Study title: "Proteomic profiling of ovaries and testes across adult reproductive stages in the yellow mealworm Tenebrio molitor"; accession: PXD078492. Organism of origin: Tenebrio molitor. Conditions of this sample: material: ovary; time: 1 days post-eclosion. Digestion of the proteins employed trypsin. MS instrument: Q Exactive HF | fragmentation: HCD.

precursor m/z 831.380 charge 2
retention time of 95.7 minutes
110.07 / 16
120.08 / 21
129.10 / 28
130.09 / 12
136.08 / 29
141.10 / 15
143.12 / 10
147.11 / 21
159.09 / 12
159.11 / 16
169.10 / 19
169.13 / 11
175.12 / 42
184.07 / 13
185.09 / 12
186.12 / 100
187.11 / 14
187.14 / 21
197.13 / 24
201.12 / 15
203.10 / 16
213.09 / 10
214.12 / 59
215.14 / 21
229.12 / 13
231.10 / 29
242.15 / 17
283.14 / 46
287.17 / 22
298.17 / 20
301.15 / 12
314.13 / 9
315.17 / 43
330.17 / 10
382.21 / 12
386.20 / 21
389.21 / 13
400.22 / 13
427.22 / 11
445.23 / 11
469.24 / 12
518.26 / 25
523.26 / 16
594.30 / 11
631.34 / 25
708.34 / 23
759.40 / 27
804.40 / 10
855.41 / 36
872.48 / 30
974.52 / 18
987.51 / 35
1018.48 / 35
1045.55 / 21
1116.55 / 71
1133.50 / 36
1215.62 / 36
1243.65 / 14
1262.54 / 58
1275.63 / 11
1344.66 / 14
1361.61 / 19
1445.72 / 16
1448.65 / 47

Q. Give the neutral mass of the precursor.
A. Taking the proton mass 1.00728 off the m/z and then multiplying by 2 gives 1660.745 Da.

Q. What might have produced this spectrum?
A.
- NVSVEDYFNAYNAR (prob. 99%)

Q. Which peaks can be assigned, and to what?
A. 120.08 -> imm. F; 136.08 -> imm. Y; 159.11 -> internal-VS-CO; 169.10 -> internal-VS-H2O; 175.12 -> y1; 186.12 -> a2; 187.11 -> internal-VS; 201.12 -> internal-VE-CO; 214.12 -> b2; 229.12 -> internal-VE; 283.14 -> b3-H2O; 301.15 -> b3; 382.21 -> b4-H2O; 400.22 -> b4; 523.26 -> y4; 594.30 -> y5; 708.34 -> y6; 855.41 -> y7; 1018.48 -> y8; 1133.50 -> y9; 1262.54 -> y10; 1361.61 -> y11; 1448.65 -> y12
Looks chimeric with: LTTEVEDLQIEVDR, 2+, precursor 830.43. Ions: 215.14 -> b2; 389.21 -> y3; 445.23 -> b4; 518.26 -> y4; 631.34 -> y5; 759.40 -> y6; 872.48 -> y7; 987.51 -> y8; 1116.55 -> y9; 1215.62 -> y10; 1344.66 -> y11; 1445.72 -> y12